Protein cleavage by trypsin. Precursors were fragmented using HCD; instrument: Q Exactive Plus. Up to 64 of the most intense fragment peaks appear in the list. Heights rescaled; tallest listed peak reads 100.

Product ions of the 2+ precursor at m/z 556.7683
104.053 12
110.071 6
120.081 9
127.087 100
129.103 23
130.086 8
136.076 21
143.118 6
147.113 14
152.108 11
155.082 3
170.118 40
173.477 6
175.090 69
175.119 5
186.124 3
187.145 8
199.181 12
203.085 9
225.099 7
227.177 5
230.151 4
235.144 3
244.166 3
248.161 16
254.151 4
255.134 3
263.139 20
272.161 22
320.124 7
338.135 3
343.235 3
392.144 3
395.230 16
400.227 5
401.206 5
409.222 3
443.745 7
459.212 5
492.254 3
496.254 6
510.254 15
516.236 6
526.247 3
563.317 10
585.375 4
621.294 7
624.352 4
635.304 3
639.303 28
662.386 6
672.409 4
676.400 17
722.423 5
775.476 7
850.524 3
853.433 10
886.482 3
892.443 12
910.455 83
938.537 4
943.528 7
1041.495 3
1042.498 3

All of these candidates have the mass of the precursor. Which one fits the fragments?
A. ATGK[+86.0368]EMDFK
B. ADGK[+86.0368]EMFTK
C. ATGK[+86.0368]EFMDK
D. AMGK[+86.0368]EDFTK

Answer: D
Ion matches (b and y): 2 for A, 4 for B, 2 for C and 9 for D.

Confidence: 0.90
Peaks accounted for: 910.455: y7 | 175.090: a2 | 639.303: y5 | 129.103: y1-H2O | 272.161: int. GK[+86.0368] | 395.230: y3 | 248.161: y2 | 510.254: y4 | 147.113: y1 | 104.053: Imm-M | 892.443: y7-H2O | 853.433: y6 | 203.085: b2 | 120.081: Imm-F | 130.086: y1-NH3 | 621.294: y5-H2O | 401.206: int. GK[+86.0368]E | 459.212: int. K[+86.0368]ED | 230.151: y2-H2O | 1042.498: y8 iso1 | 392.144: int. EDF | 244.166: int. GK[+86.0368]-CO | 1041.495: y8